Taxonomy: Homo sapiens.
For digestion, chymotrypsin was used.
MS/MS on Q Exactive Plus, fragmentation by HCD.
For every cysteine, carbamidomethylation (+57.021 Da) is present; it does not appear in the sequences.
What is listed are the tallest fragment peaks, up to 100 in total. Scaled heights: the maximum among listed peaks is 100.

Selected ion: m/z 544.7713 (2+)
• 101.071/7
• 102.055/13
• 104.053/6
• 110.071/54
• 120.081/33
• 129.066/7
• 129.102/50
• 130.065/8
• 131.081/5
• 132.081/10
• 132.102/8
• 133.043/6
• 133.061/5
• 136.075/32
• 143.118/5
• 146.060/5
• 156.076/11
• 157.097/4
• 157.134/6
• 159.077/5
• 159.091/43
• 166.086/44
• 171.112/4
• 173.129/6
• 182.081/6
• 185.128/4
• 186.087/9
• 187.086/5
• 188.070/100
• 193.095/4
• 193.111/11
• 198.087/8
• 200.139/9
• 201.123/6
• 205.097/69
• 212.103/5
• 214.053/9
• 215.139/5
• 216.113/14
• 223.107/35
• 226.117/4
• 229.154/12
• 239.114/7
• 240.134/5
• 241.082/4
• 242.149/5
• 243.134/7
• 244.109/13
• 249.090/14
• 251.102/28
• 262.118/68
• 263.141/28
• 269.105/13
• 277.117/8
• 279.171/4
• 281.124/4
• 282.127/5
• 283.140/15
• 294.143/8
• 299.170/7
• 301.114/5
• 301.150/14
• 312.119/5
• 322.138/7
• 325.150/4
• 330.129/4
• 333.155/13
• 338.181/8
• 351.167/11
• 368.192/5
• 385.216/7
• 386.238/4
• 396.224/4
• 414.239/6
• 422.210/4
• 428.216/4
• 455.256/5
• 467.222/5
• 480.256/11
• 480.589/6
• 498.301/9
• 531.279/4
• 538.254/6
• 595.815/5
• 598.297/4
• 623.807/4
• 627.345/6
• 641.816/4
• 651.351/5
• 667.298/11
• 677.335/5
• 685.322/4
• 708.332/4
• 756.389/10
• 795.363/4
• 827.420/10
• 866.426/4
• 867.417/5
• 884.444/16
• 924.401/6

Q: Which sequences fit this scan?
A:
1. AKGQIEEAGW, probability 0.98

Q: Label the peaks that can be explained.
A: 205.097 (y1 +W), 262.118 (y2 +G), 333.155 (y3 +A), 200.139 (b2 +AK), 385.216 (b4 +GQ), 498.301 (b5 +I), 627.345 (b6 +E), 756.389 (b7 +E), 827.420 (b8 +A), 884.444 (b9 +G), 187.086 (y1-H2O), 244.109 (y2-H2O), 240.134 (b3-NH3), 368.192 (b4-NH3), 866.426 (b9-H2O), 867.417 (b9-NH3), 299.170 (int GQI), 312.119 (int EEA-H2O), 330.129 (int EEA), 428.216 (int GQIE), 101.071 (Q immonium), 102.055 (E immonium), 159.091 (W immonium)

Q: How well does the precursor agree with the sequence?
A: Taking 544.7722 as the calculated m/z, the error equals -1.6 ppm.